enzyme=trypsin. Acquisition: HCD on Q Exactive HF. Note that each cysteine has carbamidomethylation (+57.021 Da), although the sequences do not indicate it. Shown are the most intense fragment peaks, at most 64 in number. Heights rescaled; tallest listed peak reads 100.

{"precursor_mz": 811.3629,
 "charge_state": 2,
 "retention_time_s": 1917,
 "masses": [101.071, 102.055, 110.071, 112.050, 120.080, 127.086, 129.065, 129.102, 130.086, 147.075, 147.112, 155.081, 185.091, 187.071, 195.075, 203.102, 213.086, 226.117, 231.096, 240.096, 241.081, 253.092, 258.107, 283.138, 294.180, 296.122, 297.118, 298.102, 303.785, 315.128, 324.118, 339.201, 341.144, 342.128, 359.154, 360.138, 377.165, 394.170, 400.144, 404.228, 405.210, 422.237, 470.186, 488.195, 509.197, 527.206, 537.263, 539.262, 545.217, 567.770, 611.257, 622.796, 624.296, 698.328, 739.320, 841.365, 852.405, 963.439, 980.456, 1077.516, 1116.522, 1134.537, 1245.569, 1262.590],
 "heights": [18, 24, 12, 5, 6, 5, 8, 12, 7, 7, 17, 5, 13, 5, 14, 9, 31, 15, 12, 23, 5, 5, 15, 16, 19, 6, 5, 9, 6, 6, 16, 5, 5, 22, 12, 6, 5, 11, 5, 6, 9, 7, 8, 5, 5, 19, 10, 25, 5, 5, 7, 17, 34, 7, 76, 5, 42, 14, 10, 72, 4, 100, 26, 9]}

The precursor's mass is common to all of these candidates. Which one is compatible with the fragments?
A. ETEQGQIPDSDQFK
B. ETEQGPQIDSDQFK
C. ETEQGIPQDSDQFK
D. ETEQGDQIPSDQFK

Best fit: B

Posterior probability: 90%
Identified fragments: 101.071 Q immonium, 102.055 a1, 120.080 F immonium, 127.086 int(GP-CO), 129.102 y1-H2O, 130.086 y1-NH3, 147.112 y1, 155.081 int(GP), 203.102 a2, 213.086 b2-H2O, 226.117 int(PQ), 231.096 b2, 240.096 int(EQ-H2O), 258.107 int(EQ), 283.138 int(QGP), 294.180 y2, 297.118 int(EQG-H2O), 315.128 int(EQG), 339.201 int(PQI), 341.144 int(TEQ-H2O), 342.128 b3-H2O, 359.154 int(TEQ), 360.138 b3, 404.228 y3-H2O, 405.210 y3-NH3, 422.237 y3, 470.186 b4-H2O, 488.195 b4, 527.206 b5-H2O, 537.263 y4, 539.262 y9(2+), 545.217 b5, 567.770 y10(2+), 622.796 y11-H2O(2+), 624.296 y5, 739.320 y6, 852.405 y7, 963.439 y8-NH3, 980.456 y8, 1077.516 y9, 1116.522 y10-H2O, 1134.537 y10, 1245.569 y11-NH3, 1262.590 y11